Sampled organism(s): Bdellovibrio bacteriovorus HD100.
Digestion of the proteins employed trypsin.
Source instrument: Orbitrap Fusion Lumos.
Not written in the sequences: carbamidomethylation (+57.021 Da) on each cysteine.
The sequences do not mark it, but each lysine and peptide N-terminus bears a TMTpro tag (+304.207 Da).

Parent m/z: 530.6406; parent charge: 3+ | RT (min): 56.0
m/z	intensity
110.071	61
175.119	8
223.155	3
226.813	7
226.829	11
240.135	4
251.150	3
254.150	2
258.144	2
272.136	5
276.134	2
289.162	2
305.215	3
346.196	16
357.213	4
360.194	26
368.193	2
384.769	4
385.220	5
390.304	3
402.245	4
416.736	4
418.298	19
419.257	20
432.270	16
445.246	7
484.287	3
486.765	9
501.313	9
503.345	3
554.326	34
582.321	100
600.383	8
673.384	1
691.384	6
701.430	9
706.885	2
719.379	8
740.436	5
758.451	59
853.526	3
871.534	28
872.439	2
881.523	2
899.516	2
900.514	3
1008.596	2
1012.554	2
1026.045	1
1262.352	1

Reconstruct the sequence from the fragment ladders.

The precursor ion at m/z 530.6406 carries charge 3+, so its neutral mass is 1588.900 Da.

Take water plus a proton (19.018) as the start and read the y series from the C-terminus:
y1 175.119: +156.101 = R
y2 289.162: +114.043 = N
y3 402.245: +113.083 = L/I
y4 501.313: +99.068 = V
y5 600.383: +99.070 = V
y6 701.430: +101.047 = T
y7 758.451: +57.021 = G
y8 871.534: +113.083 = L/I
y9 1008.596: +137.062 = H
Mass difference, last y ion to MH+: 581.31 = a gap (could be N + Y, after taking off the terminal +304.21, in either order)

Start at 1.007 (a proton) and follow the b series from the N-terminus:
b 419.257: +418.250 = maybe N, or G + G, after taking off the terminal +304.21
b 582.321: +163.064 = Y
b 719.379: +137.058 = H

So far the sequence reads [gap 418.250]YHLGTVVLNR, with masses in place of the unread parts. L is written for L/I.

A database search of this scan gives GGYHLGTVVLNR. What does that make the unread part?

Gap 418.250 -> [+304.2071]-GG (418.250)
Whole peptide: calculated 1588.901 Da, measured 1588.900.

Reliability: 99%
Ion assignments: 582.321 [b3], 110.071 [Imm-H], 758.451 [y7], 554.326 [a3], 871.534 [y8], 360.194 [b4 2+], 419.257 [b2], 501.313 [y4], 701.430 [y6], 486.765 [b7-H2O 2+], 175.119 [y1], 600.383 [y5], 719.379 [b4], 445.246 [b6 2+], 691.384 [a4], 385.220 [y3-NH3], 740.436 [y7-H2O], 272.136 [y2-NH3], 240.135 [int GTV-H2O], 357.213 [int GTVV], 416.736 [b5 2+], 402.245 [y3], 305.215 [cleaved tag], 223.155 [int HL-CO], 853.526 [y8-H2O], 484.287 [y4-NH3], 251.150 [int HL], 258.144 [int GTV], 1008.596 [y9], 289.162 [y2]